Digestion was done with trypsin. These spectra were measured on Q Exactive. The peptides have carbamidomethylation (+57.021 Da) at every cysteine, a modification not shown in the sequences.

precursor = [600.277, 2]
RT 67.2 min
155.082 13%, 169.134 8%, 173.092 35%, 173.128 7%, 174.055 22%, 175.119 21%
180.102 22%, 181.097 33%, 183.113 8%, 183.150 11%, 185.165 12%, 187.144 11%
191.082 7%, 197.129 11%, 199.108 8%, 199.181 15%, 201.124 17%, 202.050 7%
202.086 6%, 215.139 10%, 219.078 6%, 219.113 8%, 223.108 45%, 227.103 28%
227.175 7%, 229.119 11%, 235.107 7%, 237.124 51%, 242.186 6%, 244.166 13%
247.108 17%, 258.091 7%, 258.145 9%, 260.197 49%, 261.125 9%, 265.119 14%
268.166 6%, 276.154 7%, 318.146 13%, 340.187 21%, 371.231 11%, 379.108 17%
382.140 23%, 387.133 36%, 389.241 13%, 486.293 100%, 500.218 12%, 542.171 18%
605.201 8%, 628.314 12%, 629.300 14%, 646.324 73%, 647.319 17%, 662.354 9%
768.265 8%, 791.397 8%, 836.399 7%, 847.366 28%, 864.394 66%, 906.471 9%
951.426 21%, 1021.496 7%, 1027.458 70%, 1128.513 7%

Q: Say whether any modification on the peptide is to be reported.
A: Yes, namely dioxidation on W4.

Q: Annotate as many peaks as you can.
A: y2 (260.197), y3 (389.241), y4 (486.293), y5 (646.324), y6 (864.394), y7 (1027.458), y8 (1128.513), b2 (173.092), y2-H2O (242.186), y3-H2O (371.231), y5-H2O (628.314), y5-NH3 (629.300), y6-NH3 (847.366), b2-H2O (155.082), b3-H2O (318.146), PE-CO internal (199.108), PE internal (227.103), TY-CO internal (237.124), TY-H2O internal (247.108), CP internal (258.091), TY internal (265.119), PEL internal (340.187), W[Dioxidation]C internal (379.108), YW[Dioxidation] internal (382.140), CPE internal (387.133), CPEL internal (500.218), YW[Dioxidation]C internal (542.171), W[Dioxidation]CPE internal (605.201)

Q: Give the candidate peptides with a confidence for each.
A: ATYW[Dioxidation]CPELK
P(correct): 0.90

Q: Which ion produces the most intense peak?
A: m/z 486.293 = y4; the last 4 residues (PELK), charge 1+.